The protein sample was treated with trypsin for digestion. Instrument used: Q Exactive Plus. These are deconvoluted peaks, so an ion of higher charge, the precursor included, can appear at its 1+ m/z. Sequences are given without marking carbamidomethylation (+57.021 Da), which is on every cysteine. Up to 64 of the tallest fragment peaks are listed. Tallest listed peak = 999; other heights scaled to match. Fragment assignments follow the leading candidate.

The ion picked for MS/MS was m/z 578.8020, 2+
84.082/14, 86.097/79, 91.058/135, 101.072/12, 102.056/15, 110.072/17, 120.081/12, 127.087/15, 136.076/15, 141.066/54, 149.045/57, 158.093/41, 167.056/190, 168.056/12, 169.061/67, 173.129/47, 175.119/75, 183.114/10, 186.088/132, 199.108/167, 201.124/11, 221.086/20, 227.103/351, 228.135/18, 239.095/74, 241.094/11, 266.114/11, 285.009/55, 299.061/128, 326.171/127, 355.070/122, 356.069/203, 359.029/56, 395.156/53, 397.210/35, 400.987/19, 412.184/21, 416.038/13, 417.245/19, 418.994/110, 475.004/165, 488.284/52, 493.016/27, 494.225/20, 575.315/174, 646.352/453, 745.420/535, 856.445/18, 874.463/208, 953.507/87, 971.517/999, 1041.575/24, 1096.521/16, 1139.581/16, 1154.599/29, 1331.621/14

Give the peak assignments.
Imm-L/I 86.097, Imm-E 102.056, a2+ 158.093, b2-NH3+ 169.061, y1+ 175.119, b2+ 186.088, PE-CO internal 199.108, PE internal 227.103, b3-NH3+ 266.114, PEV internal 326.171, b4-NH3+ 395.156, PEVA internal 397.210, b4+ 412.184, y3+ 417.245, y4+ 488.284, b5-NH3+ 494.225, y5+ 575.315, y6+ 646.352, y7+ 745.420, y8-H2O+ 856.445, y8+ 874.463, y9-H2O+ 953.507, y9+ 971.517

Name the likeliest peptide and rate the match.
ANPEVASALER
Certainty: 0.99
Could also be: -

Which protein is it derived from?
UDP-N-acetylmuramate--L-alanine ligase (murC, Q9HW02), residues 87 to 97.

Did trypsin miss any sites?
None.

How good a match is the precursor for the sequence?
Using the theoretical m/z of 578.8015, one obtains an error of +0.9 ppm.

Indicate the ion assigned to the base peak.
Ion: y9+. m/z: 971.517. Corresponds to the last 9 residues (PEVASALER), charge 1+.